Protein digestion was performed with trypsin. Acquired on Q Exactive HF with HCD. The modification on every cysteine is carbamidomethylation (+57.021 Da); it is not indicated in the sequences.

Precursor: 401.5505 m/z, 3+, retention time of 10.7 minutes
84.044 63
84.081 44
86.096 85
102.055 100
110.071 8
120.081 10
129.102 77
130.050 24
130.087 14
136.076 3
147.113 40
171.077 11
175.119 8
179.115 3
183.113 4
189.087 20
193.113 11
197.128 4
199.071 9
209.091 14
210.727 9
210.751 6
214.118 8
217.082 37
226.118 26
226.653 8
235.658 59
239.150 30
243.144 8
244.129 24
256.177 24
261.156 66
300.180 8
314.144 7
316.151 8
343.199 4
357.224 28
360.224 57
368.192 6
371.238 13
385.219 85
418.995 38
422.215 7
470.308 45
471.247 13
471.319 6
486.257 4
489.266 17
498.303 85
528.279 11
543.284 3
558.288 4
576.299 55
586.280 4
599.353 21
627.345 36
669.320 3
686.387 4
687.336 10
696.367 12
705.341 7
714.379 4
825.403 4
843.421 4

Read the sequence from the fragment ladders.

Precursor m/z = 401.5505, charge = 3+, neutral mass = 1201.630 Da.

y series, C-terminal residue first, counted from water plus a proton (19.018):
y1 147.113: +128.095 = K
y2 261.156: +114.043 = N
y3 360.224: +99.068 = V
y4 489.266: +129.042 = E
y5 576.299: +87.033 = S
y6 705.341: +129.042 = E
Mass difference, last y ion to MH+: 497.30 = residues left unassigned

b series, N-terminal residue first, counted from a proton (1.007):
b2 256.177: +255.170 = maybe R + V; order not shown
b3 385.219: +129.042 = E
b4 498.303: +113.084 = L/I
b5 627.345: +129.042 = E
b6 714.379: +87.034 = S
b7 843.421: +129.042 = E
Remainder from the last b ion to MH+ minus water: 341.21 = residues left unassigned

Reading, N- to C-terminus: {255.170}ELESEVNK (unresolved stretches are given as masses). Any L could be I.

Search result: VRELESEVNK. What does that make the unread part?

- VR: calculated 255.170, observed 255.170
Peptide mass: 1201.630 Da (calculated).

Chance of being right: 99%
Peaks accounted for: E-H2O immonium at 84.04, K-NH3 immonium at 84.08, L/I immonium at 86.10, E immonium at 102.06, y1-H2O+ at 129.10, y1-NH3+ at 130.09, y1+ at 147.11, int(ES-CO) at 189.09, b3++ at 193.11, int(ES-H2O) at 199.07, int(VN) at 214.12, int(ES) at 217.08, b2-NH3+ at 239.15, y2-H2O+ at 243.14, y2-NH3+ at 244.13, b2+ at 256.18, y2+ at 261.16, int(SEV) at 316.15, y3-NH3+ at 343.20, a3+ at 357.22, y3+ at 360.22, b3-NH3+ at 368.19, b3+ at 385.22, b7++ at 422.22, a4+ at 470.31, y4+ at 489.27, b4+ at 498.30, int(RELE) at 528.28, y9-H2O++ at 543.28, y5-H2O+ at 558.29, y5+ at 576.30, a5+ at 599.35, b5+ at 627.35, a6+ at 686.39, y6-H2O+ at 687.34, b6-H2O+ at 696.37, y6+ at 705.34, b6+ at 714.38, b7-H2O+ at 825.40, b7+ at 843.42